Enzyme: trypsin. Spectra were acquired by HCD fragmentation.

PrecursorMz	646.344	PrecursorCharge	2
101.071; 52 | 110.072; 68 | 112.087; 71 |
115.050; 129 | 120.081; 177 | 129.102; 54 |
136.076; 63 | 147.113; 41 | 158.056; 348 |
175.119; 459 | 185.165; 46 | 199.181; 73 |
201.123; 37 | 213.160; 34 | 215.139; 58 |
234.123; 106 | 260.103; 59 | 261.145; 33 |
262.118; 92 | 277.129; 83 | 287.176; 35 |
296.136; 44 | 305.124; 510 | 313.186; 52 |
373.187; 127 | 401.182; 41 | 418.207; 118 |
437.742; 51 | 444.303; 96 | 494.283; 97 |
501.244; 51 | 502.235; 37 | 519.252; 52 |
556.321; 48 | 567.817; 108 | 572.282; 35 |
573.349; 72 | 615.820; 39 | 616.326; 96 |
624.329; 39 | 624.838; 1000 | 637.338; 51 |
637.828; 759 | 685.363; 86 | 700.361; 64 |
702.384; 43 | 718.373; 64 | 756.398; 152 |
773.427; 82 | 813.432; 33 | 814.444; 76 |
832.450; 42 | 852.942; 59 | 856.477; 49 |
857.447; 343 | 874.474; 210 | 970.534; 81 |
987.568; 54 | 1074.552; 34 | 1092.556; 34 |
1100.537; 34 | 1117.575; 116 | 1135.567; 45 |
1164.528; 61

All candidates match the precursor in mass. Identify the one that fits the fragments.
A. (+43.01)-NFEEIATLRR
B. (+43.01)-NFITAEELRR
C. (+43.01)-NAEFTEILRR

Answer: B
Ion matches (b and y): 8 for A, 15 for B and 5 for C.

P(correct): 99%
Ion assignments:
m/z 175.119: y1+
m/z 444.303: y3+
m/z 573.349: y4+
m/z 702.384: y5+
m/z 773.427: y6+
m/z 874.474: y7+
m/z 437.742: y7++
m/z 987.568: y8+
m/z 494.283: y8++
m/z 567.817: y9++
m/z 158.056: b1+
m/z 305.124: b2+
m/z 418.207: b3+
m/z 519.252: b4+
m/z 1117.575: b9+
m/z 556.321: y4-NH3+
m/z 685.363: y5-NH3+
m/z 756.398: y6-NH3+
m/z 857.447: y7-NH3+
m/z 970.534: y8-NH3+
m/z 401.182: b3-NH3+
m/z 501.244: b4-H2O+
m/z 502.235: b4-NH3+
m/z 572.282: b5-H2O+
m/z 1100.537: b9-NH3+
m/z 277.129: a2+
m/z 637.338: precursor-H2O++
m/z 637.828: precursor-NH3++
m/z 215.139: internal IT
m/z 112.087: imm R-NH3
m/z 120.081: imm F